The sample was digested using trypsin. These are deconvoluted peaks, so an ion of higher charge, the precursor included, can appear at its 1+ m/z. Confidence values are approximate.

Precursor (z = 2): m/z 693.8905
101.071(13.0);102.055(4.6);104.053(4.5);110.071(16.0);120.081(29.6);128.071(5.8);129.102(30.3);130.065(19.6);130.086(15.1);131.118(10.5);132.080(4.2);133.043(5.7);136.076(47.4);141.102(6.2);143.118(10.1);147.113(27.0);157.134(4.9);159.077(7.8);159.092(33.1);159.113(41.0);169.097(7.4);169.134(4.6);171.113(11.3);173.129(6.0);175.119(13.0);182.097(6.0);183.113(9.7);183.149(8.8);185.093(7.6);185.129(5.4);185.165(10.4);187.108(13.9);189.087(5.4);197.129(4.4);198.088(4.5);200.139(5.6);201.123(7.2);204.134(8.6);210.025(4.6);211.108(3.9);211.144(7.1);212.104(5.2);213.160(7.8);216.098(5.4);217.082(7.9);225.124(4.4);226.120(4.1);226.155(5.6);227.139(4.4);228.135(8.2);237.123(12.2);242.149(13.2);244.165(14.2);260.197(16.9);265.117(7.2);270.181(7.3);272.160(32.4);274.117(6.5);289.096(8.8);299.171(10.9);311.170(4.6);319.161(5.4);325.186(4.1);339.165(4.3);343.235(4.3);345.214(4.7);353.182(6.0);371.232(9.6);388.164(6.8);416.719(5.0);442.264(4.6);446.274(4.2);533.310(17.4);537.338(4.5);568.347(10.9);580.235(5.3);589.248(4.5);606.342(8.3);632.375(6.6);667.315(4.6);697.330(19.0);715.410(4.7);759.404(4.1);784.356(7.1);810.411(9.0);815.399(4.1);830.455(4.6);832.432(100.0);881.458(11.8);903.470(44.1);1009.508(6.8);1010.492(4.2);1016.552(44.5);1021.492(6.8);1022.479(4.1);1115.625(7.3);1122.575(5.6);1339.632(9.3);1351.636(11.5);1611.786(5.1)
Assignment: TGLVLAPEGGFLGR
Est. probability: 0.99
Modified residues: none
Calculated mass: 1385.7667 Da
Mass error: -0.2 ppm
Explained intensity: 31%
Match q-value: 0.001
Neutral mass: 1385.766 Da
Matched peaks: 175.119: y1 +R, 606.342: y6, 832.432: y8 +PE, 416.719: y8++, 903.470: y9 +A, 1016.552: y10 +L, 1115.625: y11 +V, 159.077: b2 +TG, 272.160: b3 +L, 371.232: b4 +V, 815.399: y8-NH3, 537.338: b6-H2O, 244.165: a3, 343.235: a4, 270.181: internal GLV, 102.055: immonium E, 120.081: immonium F